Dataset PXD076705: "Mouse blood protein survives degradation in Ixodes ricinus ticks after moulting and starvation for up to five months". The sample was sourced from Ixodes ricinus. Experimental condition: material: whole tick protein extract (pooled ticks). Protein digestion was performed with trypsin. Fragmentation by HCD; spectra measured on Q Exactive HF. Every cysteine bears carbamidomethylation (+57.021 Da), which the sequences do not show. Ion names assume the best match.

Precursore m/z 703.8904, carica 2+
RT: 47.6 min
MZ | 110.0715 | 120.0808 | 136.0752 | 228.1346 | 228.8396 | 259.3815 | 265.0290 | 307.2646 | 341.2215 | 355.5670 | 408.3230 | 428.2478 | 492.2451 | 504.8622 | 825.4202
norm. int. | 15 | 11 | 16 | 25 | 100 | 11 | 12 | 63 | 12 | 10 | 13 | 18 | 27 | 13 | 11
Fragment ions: 492.2451 (y(4)+); 825.4202 (y(7)+); 228.1346 (b(3)+); 341.2215 (b(4)+); 428.2478 (y(4)-CH4SO+); 136.0752 (imm(Y))
Possible peptides:
1. IGGLLQYGIPTM[+15.9949]K 0.90
Formula: C64H107N15O18S; Precursor mass error: +1.7 ppm; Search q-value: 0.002; Residues whose order the peaks leave open: I1-G3, L5-Q6, Y7-I9, P10-K13